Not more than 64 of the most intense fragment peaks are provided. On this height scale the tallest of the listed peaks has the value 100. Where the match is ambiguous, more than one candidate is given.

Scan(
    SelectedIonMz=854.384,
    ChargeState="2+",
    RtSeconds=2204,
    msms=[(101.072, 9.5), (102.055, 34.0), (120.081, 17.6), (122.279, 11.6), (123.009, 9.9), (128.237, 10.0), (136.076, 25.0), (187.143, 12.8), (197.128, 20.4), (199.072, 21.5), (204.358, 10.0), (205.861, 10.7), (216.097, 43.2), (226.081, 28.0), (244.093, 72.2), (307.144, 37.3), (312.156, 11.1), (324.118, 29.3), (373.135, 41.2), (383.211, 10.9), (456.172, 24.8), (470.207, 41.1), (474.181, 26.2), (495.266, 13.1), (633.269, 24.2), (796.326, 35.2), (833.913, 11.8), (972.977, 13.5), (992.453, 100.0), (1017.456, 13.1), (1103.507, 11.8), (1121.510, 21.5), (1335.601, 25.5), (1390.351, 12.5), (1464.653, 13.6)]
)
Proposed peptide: NEETLEPVYYYC(+57.02)K (confidence 99%)
Modified residues: carbamidomethylation on C12 | Cleavages seen: 9 of 12 | Neutral mass: 1706.753 Da | Residues whose order the peaks leave open: N1-E2, P7-V8, C12-K13
Labelled peaks:
- imm(E), 102.055
- imm(Y), 136.076
- internal PV, 197.128
- a2, 216.097
- b2-H2O, 226.081
- b2, 244.093
- y2, 307.144
- b3, 373.135
- b4-H2O, 456.172
- y3, 470.207
- b4, 474.181
- y4, 633.269
- y5, 796.326
- y7, 992.453
- y8, 1121.510
- y11, 1464.653

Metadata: Cleaved with trypsin. Instrument used: Q Exactive HF. Fragmentation used: HCD.